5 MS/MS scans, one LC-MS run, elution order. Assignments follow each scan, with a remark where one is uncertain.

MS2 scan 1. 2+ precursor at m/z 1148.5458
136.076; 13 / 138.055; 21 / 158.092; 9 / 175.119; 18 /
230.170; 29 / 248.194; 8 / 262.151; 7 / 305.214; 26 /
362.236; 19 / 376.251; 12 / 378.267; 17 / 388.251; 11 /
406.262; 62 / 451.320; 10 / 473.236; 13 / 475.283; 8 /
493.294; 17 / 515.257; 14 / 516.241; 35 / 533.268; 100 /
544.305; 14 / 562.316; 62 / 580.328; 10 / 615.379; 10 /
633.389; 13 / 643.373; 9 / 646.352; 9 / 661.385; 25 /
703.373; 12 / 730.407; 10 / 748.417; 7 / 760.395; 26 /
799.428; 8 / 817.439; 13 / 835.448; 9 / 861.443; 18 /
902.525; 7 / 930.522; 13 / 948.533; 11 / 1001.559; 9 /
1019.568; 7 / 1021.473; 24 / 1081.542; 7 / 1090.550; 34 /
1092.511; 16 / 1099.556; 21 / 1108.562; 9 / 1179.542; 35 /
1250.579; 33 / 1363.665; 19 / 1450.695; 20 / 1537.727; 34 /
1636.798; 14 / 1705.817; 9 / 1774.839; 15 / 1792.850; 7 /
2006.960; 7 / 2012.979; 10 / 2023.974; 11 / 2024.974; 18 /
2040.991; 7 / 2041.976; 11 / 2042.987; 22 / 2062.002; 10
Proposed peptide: [+304.2071]-TSS[+79.9663]VSSLASAC[+57.0215]TGGIPSSSR
Estimated confidence: medium
Other contenders: [+304.2071]-TSSVS[+79.9663]SLASAC[+57.0215]TGGIPSSSR, very low
Peak assignments (top candidate):
136.076; 13 "?" / 138.055; 21 "?" / 158.092; 9 "y1-17" / 175.119; 18 "y1" /
230.170; 29 "?" / 248.194; 8 "?" / 262.151; 7 "y2" / 305.214; 26 "whole tag" /
362.236; 19 "?" / 376.251; 12 "?" / 378.267; 17 "a1" / 388.251; 11 "?" /
406.262; 62 "b1" / 451.320; 10 "?" / 473.236; 13 "?" / 475.283; 8 "b2-18" /
493.294; 17 "b2" / 515.257; 14 "y5-18" / 516.241; 35 "y5-17" / 533.268; 100 "y5" /
544.305; 14 "?" / 562.316; 62 "b3-98" / 580.328; 10 "?" / 615.379; 10 "?" /
633.389; 13 "?" / 643.373; 9 "?" / 646.352; 9 "y6" / 661.385; 25 "b4-98" /
703.373; 12 "y7" / 730.407; 10 "?" / 748.417; 7 "b5-98" / 760.395; 26 "y8" /
799.428; 8 "?" / 817.439; 13 "?" / 835.448; 9 "b6-98" / 861.443; 18 "y9" /
902.525; 7 "?" / 930.522; 13 "?" / 948.533; 11 "b7-98" / 1001.559; 9 "?" /
1019.568; 7 "b8-98" / 1021.473; 24 "y10" / 1081.542; 7 "?" / 1090.550; 34 "?" /
1092.511; 16 "y11" / 1099.556; 21 "parent-98^2+" / 1108.562; 9 "?" / 1179.542; 35 "y12" /
1250.579; 33 "y13" / 1363.665; 19 "y14" / 1450.695; 20 "y15" / 1537.727; 34 "y16" /
1636.798; 14 "y17" / 1705.817; 9 "y18-98" / 1774.839; 15 "?" / 1792.850; 7 "y19-98" /
2006.960; 7 "?" / 2012.979; 10 "?" / 2023.974; 11 "?" / 2024.974; 18 "?" /
2040.991; 7 "?" / 2041.976; 11 "?" / 2042.987; 22 "?" / 2062.002; 10 "?"

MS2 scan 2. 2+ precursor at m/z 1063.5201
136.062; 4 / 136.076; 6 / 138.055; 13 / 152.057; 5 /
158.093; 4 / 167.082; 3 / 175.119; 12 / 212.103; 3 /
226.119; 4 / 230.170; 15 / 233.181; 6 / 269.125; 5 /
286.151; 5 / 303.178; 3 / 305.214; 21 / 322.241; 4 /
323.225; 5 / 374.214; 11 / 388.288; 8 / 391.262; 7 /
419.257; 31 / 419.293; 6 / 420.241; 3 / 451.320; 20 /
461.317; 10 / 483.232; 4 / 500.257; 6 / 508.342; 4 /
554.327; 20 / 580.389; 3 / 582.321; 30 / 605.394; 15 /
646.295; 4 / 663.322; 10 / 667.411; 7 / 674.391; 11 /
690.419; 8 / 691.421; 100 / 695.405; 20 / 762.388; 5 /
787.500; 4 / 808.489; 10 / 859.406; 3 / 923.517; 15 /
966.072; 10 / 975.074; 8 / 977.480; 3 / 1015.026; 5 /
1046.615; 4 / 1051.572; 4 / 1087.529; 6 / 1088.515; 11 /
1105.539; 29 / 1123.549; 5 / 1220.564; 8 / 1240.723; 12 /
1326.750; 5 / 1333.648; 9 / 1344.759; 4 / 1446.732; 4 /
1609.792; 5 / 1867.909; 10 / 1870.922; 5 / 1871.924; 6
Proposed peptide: [+304.2071]-NYILDQTNVYGS[+79.9663]AQR
Estimated confidence: high
Formula: C83[13C]7H142N23[15N]2O32P
Mass error: +4.3 ppm
Peak assignments:
136.062; 4 "?" / 136.076; 6 "Imm-Y" / 138.055; 13 "?" / 152.057; 5 "?" /
158.093; 4 "y1-17" / 167.082; 3 "?" / 175.119; 12 "y1" / 212.103; 3 "?" /
226.119; 4 "?" / 230.170; 15 "?" / 233.181; 6 "?" / 269.125; 5 "?" /
286.151; 5 "y2-17" / 303.178; 3 "y2" / 305.214; 21 "whole tag" / 322.241; 4 "?" /
323.225; 5 "?" / 374.214; 11 "y3" / 388.288; 8 "?" / 391.262; 7 "a1" /
419.257; 31 "b1" / 419.293; 6 "?" / 420.241; 3 "?" / 451.320; 20 "?" /
461.317; 10 "?" / 483.232; 4 "?" / 500.257; 6 "y5-98" / 508.342; 4 "?" /
554.327; 20 "a2" / 580.389; 3 "?" / 582.321; 30 "b2" / 605.394; 15 "?" /
646.295; 4 "?" / 663.322; 10 "y6-98" / 667.411; 7 "a3" / 674.391; 11 "?" /
690.419; 8 "?" / 691.421; 100 "?" / 695.405; 20 "b3" / 762.388; 5 "y7-98" /
787.500; 4 "?" / 808.489; 10 "b4" / 859.406; 3 "?" / 923.517; 15 "b5" /
966.072; 10 "?" / 975.074; 8 "?" / 977.480; 3 "y9-98" / 1015.026; 5 "?" /
1046.615; 4 "?" / 1051.572; 4 "b6" / 1087.529; 6 "?" / 1088.515; 11 "?" /
1105.539; 29 "y10-98" / 1123.549; 5 "?" / 1220.564; 8 "y11-98" / 1240.723; 12 "?" /
1326.750; 5 "?" / 1333.648; 9 "y12-98" / 1344.759; 4 "?" / 1446.732; 4 "y13-98" /
1609.792; 5 "y14-98" / 1867.909; 10 "?" / 1870.922; 5 "?" / 1871.924; 6 "?"

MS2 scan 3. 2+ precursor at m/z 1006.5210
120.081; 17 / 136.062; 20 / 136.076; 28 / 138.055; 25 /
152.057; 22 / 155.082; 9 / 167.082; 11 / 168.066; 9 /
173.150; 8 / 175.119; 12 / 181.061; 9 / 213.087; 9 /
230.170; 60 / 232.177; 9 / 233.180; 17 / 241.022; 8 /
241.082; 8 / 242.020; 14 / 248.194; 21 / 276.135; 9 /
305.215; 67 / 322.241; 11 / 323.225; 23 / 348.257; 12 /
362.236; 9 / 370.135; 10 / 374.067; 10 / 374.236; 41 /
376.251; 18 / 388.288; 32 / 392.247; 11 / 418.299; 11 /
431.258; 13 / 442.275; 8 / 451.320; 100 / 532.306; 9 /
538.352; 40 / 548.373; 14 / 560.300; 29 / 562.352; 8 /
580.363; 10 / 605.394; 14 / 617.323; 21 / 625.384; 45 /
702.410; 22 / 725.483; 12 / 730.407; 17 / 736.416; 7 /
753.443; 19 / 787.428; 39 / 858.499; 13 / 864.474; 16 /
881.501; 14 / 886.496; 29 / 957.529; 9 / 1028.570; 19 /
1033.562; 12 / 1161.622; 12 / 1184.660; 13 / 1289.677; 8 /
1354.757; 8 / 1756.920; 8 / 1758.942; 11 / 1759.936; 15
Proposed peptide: [+304.2071]-S[+79.9663]GEGLGVFQQSSK[+304.2071]
Estimated confidence: high
Formula: C72[13C]14H141N18[15N]4O30P
Mass error: +0.1 ppm
Peak assignments:
120.081; 17 "Imm-F" / 136.062; 20 "?" / 136.076; 28 "?" / 138.055; 25 "?" /
152.057; 22 "?" / 155.082; 9 "?" / 167.082; 11 "?" / 168.066; 9 "?" /
173.150; 8 "?" / 175.119; 12 "?" / 181.061; 9 "?" / 213.087; 9 "?" /
230.170; 60 "?" / 232.177; 9 "?" / 233.180; 17 "?" / 241.022; 8 "?" /
241.082; 8 "?" / 242.020; 14 "?" / 248.194; 21 "?" / 276.135; 9 "FQ internal" /
305.215; 67 "whole tag" / 322.241; 11 "?" / 323.225; 23 "?" / 348.257; 12 "?" /
362.236; 9 "?" / 370.135; 10 "?" / 374.067; 10 "?" / 374.236; 41 "?" /
376.251; 18 "?" / 388.288; 32 "?" / 392.247; 11 "?" / 418.299; 11 "?" /
431.258; 13 "b2-98" / 442.275; 8 "?" / 451.320; 100 "y1" / 532.306; 9 "?" /
538.352; 40 "y2" / 548.373; 14 "?" / 560.300; 29 "b3-98" / 562.352; 8 "?" /
580.363; 10 "?" / 605.394; 14 "?" / 617.323; 21 "b4-98" / 625.384; 45 "y3" /
702.410; 22 "?" / 725.483; 12 "?" / 730.407; 17 "b5-98" / 736.416; 7 "y4-17" /
753.443; 19 "y4" / 787.428; 39 "b6-98" / 858.499; 13 "?" / 864.474; 16 "y5-17" /
881.501; 14 "y5" / 886.496; 29 "b7-98" / 957.529; 9 "parent-98^2+" / 1028.570; 19 "y6" /
1033.562; 12 "b8-98" / 1161.622; 12 "b9-98" / 1184.660; 13 "y8" / 1289.677; 8 "b10-98" /
1354.757; 8 "y10" / 1756.920; 8 "?" / 1758.942; 11 "?" / 1759.936; 15 "?"

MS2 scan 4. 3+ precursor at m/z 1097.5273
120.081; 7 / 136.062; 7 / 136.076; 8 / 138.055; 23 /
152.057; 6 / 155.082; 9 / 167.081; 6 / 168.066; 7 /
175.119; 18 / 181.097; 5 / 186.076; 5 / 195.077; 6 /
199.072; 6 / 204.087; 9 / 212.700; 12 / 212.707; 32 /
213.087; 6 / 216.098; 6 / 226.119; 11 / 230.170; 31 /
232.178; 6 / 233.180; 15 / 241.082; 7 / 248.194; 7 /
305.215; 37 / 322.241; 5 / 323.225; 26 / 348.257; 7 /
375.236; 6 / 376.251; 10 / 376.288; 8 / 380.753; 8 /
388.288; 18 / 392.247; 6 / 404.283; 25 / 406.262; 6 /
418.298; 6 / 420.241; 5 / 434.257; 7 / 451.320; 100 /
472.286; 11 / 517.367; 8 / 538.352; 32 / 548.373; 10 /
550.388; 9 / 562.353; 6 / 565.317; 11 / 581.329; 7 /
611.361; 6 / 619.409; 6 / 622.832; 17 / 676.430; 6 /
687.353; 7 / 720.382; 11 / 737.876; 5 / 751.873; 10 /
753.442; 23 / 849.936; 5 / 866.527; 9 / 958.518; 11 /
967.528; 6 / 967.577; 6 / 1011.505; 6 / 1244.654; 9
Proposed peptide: [+304.2071]-VLSRNS[+79.9663]ADDEELTNDS[+79.9663]LTLSQSK[+304.2071]
Estimated confidence: low
Other contenders: [+304.2071]-VLSRNS[+79.9663]ADDEELT[+79.9663]NDSLTLSQSK[+304.2071], very low; [+304.2071]-VLS[+79.9663]RNSADDEELTNDS[+79.9663]LTLSQSK[+304.2071], very low
Peak assignments (top candidate):
120.081; 7 "?" / 136.062; 7 "?" / 136.076; 8 "?" / 138.055; 23 "?" /
152.057; 6 "?" / 155.082; 9 "?" / 167.081; 6 "?" / 168.066; 7 "?" /
175.119; 18 "?" / 181.097; 5 "?" / 186.076; 5 "?" / 195.077; 6 "?" /
199.072; 6 "?" / 204.087; 9 "?" / 212.700; 12 "?" / 212.707; 32 "?" /
213.087; 6 "?" / 216.098; 6 "?" / 226.119; 11 "?" / 230.170; 31 "?" /
232.178; 6 "?" / 233.180; 15 "?" / 241.082; 7 "?" / 248.194; 7 "?" /
305.215; 37 "whole tag" / 322.241; 5 "?" / 323.225; 26 "?" / 348.257; 7 "?" /
375.236; 6 "?" / 376.251; 10 "?" / 376.288; 8 "a1" / 380.753; 8 "b4^2+" /
388.288; 18 "?" / 392.247; 6 "?" / 404.283; 25 "b1" / 406.262; 6 "?" /
418.298; 6 "?" / 420.241; 5 "?" / 434.257; 7 "?" / 451.320; 100 "y1" /
472.286; 11 "b6-98^2+" / 517.367; 8 "b2" / 538.352; 32 "y2" / 548.373; 10 "?" /
550.388; 9 "?" / 562.353; 6 "?" / 565.317; 11 "b8-98^2+" / 581.329; 7 "?" /
611.361; 6 "?" / 619.409; 6 "?" / 622.832; 17 "b9-98^2+" / 676.430; 6 "?" /
687.353; 7 "b10-98^2+" / 720.382; 11 "?" / 737.876; 5 "?" / 751.873; 10 "b11-98^2+" /
753.442; 23 "y4" / 849.936; 5 "?" / 866.527; 9 "y5" / 958.518; 11 "?" /
967.528; 6 "?" / 967.577; 6 "y6" / 1011.505; 6 "?" / 1244.654; 9 "b9-98"

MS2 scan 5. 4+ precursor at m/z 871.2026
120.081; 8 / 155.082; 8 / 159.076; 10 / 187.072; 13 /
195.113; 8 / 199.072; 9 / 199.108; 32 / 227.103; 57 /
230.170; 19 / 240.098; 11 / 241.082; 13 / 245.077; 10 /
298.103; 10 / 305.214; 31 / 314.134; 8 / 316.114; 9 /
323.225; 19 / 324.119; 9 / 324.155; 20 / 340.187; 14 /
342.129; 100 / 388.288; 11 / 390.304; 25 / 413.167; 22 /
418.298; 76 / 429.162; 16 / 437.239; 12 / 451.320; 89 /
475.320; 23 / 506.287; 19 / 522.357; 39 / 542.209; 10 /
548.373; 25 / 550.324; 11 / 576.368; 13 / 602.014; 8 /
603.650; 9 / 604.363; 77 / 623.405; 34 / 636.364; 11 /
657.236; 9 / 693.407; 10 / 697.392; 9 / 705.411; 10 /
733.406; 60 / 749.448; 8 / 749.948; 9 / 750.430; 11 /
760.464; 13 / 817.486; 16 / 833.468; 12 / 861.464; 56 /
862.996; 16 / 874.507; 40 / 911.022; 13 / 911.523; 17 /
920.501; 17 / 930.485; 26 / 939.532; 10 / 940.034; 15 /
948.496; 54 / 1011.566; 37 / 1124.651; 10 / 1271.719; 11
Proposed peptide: [+304.2071]-IGEEQSPEDAEDGPPELLFIHGGHTAK[+304.2071]
Estimated confidence: high
Formula: C141[13C]14H239N35[15N]4O51
Mass error: +4.4 ppm
Peak assignments:
120.081; 8 "Imm-F" / 155.082; 8 "GP internal" / 159.076; 10 "GE-28 internal" / 187.072; 13 "GE internal" /
195.113; 8 "PP internal" / 199.072; 9 "?" / 199.108; 32 "PE-28 internal" / 227.103; 57 "PE internal" /
230.170; 19 "?" / 240.098; 11 "?" / 241.082; 13 "?" / 245.077; 10 "ED internal" /
298.103; 10 "GEE-18 internal" / 305.214; 31 "whole tag" / 314.134; 8 "SPE internal" / 316.114; 9 "GEE internal" /
323.225; 19 "?" / 324.119; 9 "PED-18 internal" / 324.155; 20 "PPE internal" / 340.187; 14 "PEL internal" /
342.129; 100 "PED internal" / 388.288; 11 "?" / 390.304; 25 "a1" / 413.167; 22 "PEDA internal" /
418.298; 76 "b1" / 429.162; 16 "SPED internal" / 437.239; 12 "PPEL internal" / 451.320; 89 "y1" /
475.320; 23 "b2" / 506.287; 19 "y7^2+" / 522.357; 39 "y2" / 542.209; 10 "PEDAE internal" /
548.373; 25 "?" / 550.324; 11 "PPELL internal" / 576.368; 13 "a3" / 602.014; 8 "?" /
603.650; 9 "?" / 604.363; 77 "b3" / 623.405; 34 "y3" / 636.364; 11 "y9^2+" /
657.236; 9 "PEDAED internal" / 693.407; 10 "?" / 697.392; 9 "PPELLF internal" / 705.411; 10 "a4" /
733.406; 60 "b4" / 749.448; 8 "y11^2+" / 749.948; 9 "y11^2+ 13C" / 750.430; 11 "?" /
760.464; 13 "y4" / 817.486; 16 "y5" / 833.468; 12 "a5" / 861.464; 56 "b5" /
862.996; 16 "?" / 874.507; 40 "y6" / 911.022; 13 "y14^2+" / 911.523; 17 "y14^2+ 13C" /
920.501; 17 "a6" / 930.485; 26 "b6-18" / 939.532; 10 "y15^2+" / 940.034; 15 "y15^2+ 13C" /
948.496; 54 "b6" / 1011.566; 37 "y7" / 1124.651; 10 "y8" / 1271.719; 11 "y9"

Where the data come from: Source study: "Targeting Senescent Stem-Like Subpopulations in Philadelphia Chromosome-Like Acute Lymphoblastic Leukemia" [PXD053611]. The biological material was derived from Mus musculus. Recorded for this sample: run type: fraction series; material: leukemia cells from xenograft; health: CRLF2-rearranged Ph-like B-cell acute lymphoblastic leukemia; treatment: ruxolitinib in vivo; extract: TiO2 phosphopeptide enrichment; mixed channels: ruxolitinib 0, 3, 7, 28, 56 days in two xenograft models; fraction: 14. Digestion protease: trypsin. Mass spectrometer: Q Exactive HF. Fragmentation method: HCD.